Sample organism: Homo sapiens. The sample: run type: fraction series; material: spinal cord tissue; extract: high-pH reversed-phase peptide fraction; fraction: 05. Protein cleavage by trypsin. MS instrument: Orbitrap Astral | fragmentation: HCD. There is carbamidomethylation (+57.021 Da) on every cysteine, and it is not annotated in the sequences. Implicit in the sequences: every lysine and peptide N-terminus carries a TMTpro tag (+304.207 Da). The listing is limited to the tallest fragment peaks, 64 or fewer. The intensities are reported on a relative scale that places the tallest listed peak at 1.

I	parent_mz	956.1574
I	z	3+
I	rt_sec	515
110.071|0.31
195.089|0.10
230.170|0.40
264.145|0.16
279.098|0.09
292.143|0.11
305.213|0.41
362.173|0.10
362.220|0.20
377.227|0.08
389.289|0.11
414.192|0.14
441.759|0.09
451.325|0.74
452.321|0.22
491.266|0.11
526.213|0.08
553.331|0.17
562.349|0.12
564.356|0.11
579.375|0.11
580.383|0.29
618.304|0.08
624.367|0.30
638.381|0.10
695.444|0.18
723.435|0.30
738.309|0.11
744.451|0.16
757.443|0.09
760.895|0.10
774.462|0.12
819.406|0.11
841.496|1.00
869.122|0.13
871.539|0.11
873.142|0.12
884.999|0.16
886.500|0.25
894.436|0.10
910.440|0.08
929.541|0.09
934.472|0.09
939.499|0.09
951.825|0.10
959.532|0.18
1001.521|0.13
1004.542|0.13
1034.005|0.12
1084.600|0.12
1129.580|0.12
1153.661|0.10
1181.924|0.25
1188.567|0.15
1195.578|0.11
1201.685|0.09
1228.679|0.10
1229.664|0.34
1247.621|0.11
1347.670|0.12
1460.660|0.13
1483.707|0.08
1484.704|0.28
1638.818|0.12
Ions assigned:
m/z 110.07: H immonium
m/z 292.14: internal-PGH
m/z 305.21: tag ion
m/z 451.33: y1
m/z 553.33: b2
m/z 624.37: b3
m/z 695.44: a4
m/z 723.44: b4
m/z 757.44: y3-NH3
m/z 774.46: y3
m/z 886.50: b5
m/z 959.53: y5
m/z 1001.52: b6
m/z 1129.58: b8
m/z 1347.67: y8
m/z 1638.82: y11
Best match: FTAVYDAGVPGHLCDGQWHK
Reliability: 99%
Calculated monoisotopic mass: 2865.4518 Da; Mass error: -0.5 ppm; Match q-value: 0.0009; Protein: Laminin subunit alpha-2 (LAMA2, P24043)